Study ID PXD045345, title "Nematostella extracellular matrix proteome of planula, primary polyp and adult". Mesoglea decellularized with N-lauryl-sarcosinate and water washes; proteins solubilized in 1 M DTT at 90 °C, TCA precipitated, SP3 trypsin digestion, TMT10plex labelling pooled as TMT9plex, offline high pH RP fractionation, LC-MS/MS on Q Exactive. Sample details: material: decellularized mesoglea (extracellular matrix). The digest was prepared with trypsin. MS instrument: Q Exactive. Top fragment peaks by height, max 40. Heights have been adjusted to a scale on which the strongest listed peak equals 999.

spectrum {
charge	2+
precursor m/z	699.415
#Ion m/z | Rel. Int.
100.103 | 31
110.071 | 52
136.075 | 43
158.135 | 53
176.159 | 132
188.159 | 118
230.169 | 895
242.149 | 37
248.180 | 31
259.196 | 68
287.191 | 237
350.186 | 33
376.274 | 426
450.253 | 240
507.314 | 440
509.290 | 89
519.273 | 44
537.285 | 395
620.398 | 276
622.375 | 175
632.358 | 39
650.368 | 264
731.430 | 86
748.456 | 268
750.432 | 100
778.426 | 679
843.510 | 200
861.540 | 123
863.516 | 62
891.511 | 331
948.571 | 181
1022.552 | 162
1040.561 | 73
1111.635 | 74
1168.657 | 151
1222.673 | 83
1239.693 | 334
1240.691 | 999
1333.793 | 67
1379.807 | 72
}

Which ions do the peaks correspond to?
cleaved tag 230.169
b5 778.426
y2 507.314
y1 376.274
b3 537.285
b6 891.511
y3 620.398
y4 748.456
b4 650.368
b2 450.253
b1 287.191
y6 948.571
a4 622.375
b7 1022.552
y5 861.540
a5 750.432
a3 509.290
y4-NH3 731.430
y7 1111.635
a1 259.196
a6 863.516
b3-H2O 519.273
Y immonium 136.075
b4-H2O 632.358
internal IQ 242.149

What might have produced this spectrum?
(+229.16)-GYSIQIMK(+229.16), probability 0.99

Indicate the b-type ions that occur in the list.
b1, b2, b3, b4, b5, b6 and b7.